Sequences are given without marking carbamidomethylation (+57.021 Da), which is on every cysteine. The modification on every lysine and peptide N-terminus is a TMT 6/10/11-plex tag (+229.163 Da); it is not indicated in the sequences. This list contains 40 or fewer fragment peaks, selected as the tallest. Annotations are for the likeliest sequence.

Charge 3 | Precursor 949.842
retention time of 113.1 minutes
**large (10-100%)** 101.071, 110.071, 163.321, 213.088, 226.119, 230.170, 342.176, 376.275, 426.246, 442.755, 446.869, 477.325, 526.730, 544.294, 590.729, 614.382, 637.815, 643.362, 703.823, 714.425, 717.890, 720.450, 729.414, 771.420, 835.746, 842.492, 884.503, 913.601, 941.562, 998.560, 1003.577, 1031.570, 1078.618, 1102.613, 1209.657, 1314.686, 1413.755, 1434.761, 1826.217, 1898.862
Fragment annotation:
y1 +K	376.275
y2 +T	477.325
y3 +H	614.382
y4 +D	729.414
y5 +I	842.492
y6 +V	941.562
y7 +H	1078.618
y8 +M	1209.657
y10 +PQ	1434.761
y10^2+	717.890
b4	544.294
b5 +V	643.362
b6 +Q	771.420
b7 +I	884.503
b8 +F	1031.570
b9 +A	1102.613
b11 +PD	1314.686
b12 +V	1413.755
a8	1003.577
PD internal	213.088
PQ internal	226.119
immonium Q	101.071
immonium H	110.071
intact tag	230.170
Candidates: {"GGAEVQIFAPDVPQMHVIDHTK": "99%"}
Modified residues: only the fixed ones
Intensity explained: 77%
Cleavages seen: 16 of 21
Residues whose order the peaks leave open: G1-E4, P10-D11, P13-Q14

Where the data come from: The biological source of the sample is Felis catus. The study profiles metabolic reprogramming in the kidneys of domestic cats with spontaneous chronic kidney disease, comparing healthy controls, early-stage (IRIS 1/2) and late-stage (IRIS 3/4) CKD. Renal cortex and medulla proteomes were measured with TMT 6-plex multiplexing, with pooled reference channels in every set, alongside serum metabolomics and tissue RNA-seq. Sample conditions: material: kidney medulla. Cleaved with trypsin. Measurements were performed with Orbitrap Fusion Lumos as the instrument.